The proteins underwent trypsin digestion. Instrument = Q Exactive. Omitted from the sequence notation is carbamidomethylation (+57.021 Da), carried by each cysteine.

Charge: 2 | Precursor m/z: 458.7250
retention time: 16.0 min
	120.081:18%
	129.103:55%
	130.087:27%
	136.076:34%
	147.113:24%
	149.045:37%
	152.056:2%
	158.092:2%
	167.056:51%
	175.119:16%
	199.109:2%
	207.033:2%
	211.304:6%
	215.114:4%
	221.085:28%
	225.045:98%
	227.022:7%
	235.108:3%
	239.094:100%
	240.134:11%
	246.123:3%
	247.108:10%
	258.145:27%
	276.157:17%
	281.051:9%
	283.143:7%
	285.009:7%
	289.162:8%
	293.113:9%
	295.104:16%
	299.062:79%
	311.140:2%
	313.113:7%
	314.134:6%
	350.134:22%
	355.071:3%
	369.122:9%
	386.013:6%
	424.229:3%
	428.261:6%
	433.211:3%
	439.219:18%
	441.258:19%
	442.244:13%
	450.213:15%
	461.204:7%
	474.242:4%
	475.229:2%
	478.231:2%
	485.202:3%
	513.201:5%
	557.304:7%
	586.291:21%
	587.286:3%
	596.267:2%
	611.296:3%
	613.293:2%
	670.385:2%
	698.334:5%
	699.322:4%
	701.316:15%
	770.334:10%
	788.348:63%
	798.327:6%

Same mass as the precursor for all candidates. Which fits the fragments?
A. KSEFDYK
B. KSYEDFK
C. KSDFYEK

Option C. Matched b and y ions: 4 for A, 4 for B and 8 for C.

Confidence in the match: 99%
Identified fragments: 120.081 is immonium F, 129.103 is y1-H2O, 130.087 is y1-NH3, 136.076 is immonium Y, 147.113 is y1, 199.109 is b2-NH3, 258.145 is y2-H2O, 276.157 is y2, 314.134 is b3-NH3, 350.134 is int SDF, 439.219 is y3, 450.213 is precursor-NH3 2+, 461.204 is b4-NH3, 478.231 is b4, 513.201 is int SDFY, 586.291 is y4, 701.316 is y5, 770.334 is b6, 788.348 is y6